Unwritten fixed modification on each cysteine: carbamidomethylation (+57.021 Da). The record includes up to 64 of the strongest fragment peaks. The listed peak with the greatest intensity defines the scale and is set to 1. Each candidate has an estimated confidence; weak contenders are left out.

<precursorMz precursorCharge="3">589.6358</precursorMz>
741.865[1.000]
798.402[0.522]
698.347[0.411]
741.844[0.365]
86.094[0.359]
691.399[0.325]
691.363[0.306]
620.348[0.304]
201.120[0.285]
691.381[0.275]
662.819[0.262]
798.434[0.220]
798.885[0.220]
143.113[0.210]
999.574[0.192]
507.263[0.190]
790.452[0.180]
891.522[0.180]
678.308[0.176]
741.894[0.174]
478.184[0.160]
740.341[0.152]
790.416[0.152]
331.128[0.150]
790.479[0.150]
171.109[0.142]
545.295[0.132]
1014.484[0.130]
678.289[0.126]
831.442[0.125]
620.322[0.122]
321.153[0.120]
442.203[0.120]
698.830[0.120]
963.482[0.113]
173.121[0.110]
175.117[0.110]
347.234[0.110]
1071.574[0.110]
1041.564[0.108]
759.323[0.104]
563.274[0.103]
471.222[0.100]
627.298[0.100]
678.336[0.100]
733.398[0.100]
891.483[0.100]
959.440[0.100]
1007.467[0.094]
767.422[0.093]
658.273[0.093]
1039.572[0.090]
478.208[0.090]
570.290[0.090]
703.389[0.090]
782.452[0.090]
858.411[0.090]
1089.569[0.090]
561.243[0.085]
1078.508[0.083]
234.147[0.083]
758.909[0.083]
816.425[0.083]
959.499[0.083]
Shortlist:
* VTFSQDPTTVALCISK [0.99]
Formula: C77H127N19O26S
Precursor mass error: -3.7 ppm
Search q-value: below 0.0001
Species: Homo sapiens
Precursor neutral mass: 1765.886 Da
Peak labels: 86.094 = immonium L/I; 201.120 = b2; 234.147 = y2; 331.128 = int SQD; 347.234 = y3; 507.263 = y4; 545.295 = y10++; 563.274 = b5; 620.348 = y5; 678.308 = b6; 691.381 = y6; 790.452 = y7; 858.411 = b8-H2O; 891.483 = y8; 959.440 = b9-H2O; 1071.574 = y10-H2O

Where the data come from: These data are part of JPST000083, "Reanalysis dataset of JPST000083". The sample was prepared from Homo sapiens. Conditions of this sample: strain: 414C2 induced pluripotent stem cell line; material: cells. Proteins were cut into peptides with trypsin. Instrument | TripleTOF 5600.